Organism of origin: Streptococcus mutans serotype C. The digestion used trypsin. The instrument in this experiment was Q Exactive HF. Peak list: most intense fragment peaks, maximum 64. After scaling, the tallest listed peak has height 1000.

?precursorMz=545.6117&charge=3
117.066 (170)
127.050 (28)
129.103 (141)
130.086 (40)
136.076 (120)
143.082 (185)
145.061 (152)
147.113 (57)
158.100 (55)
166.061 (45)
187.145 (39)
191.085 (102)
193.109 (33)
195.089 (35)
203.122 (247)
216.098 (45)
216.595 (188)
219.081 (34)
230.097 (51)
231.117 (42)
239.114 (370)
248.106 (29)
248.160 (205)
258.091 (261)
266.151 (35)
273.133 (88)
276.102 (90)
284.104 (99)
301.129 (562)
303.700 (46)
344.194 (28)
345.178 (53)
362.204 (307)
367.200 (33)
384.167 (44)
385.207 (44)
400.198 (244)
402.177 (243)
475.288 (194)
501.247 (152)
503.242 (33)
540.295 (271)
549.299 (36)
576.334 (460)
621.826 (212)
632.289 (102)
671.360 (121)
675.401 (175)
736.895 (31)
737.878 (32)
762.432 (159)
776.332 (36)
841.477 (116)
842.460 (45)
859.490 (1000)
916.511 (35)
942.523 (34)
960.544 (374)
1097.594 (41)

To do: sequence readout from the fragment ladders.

The precursor is at m/z 545.6117, its charge is 3+, and its neutral mass is 1633.813 Da.

y fragments, read from the C-terminus, starting with one water and one proton (19.018):
y1 147.113: +128.095 = K
y2 248.160: +101.047 = T
y3 362.204: +114.044 = N
y4 475.288: +113.084 = L/I
y5 576.334: +101.046 = T
y6 675.401: +99.067 = V
y7 762.432: +87.031 = S
y8 859.490: +97.058 = P
y9 960.544: +101.054 = T
y10 1097.594: +137.050 = H
Beyond the last y ion, up to the whole peptide (MH+): 537.23 = an open gap

b-ion series, N-terminus onward, starting at 1.007 (a proton):
b2 145.061: +144.054 = possibly G + S (order not shown)
b3 276.102: +131.041 = M
b ion 776.332: +500.230 = an open gap

Across the two ladders, b 276.102 to the complement of y 1097.594: 262.13 = possibly V + Y (order not shown)

Result: (144.054 Da)M(262.13 Da)HTPSVTLNTK, incomplete where a mass is shown. Leu and Ile weigh the same, so both are written L.

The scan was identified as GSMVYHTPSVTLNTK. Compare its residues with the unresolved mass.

GS weighs 144.053, for the gap of 144.054.
VY weighs 262.132, for the gap of 262.13.
Whole peptide: calculated 1633.813 Da, measured 1633.813.

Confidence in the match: high, 99%
Matched peaks: 117.066 a2, 127.050 b2-H2O, 129.103 y1-H2O, 130.086 y1-NH3, 136.076 immonium Y, 145.061 b2, 147.113 y1, 191.085 internal SM-CO, 203.122 internal MV-CO, 216.098 internal NT, 219.081 internal SM, 231.117 internal MV, 239.114 internal HT, 248.106 a3, 248.160 y2, 258.091 b3-H2O, 273.133 internal YH-CO, 276.102 b3, 301.129 internal YH, 344.194 y3-H2O, 345.178 y3-NH3, 362.204 y3, 384.167 internal YHT-H2O, 385.207 internal TPSV, 400.198 internal VYH, 402.177 internal YHT, 475.288 y4, 501.247 internal VYHT, 540.295 y10-H2O 2+, 549.299 y10 2+, 576.334 y5, 621.826 y11-H2O 2+, 671.360 y12-H2O 2+, 675.401 y6, 762.432 y7, 776.332 b7, 841.477 y8-H2O, 842.460 y8-NH3, 859.490 y8, 942.523 y9-H2O, 960.544 y9, 1097.594 y10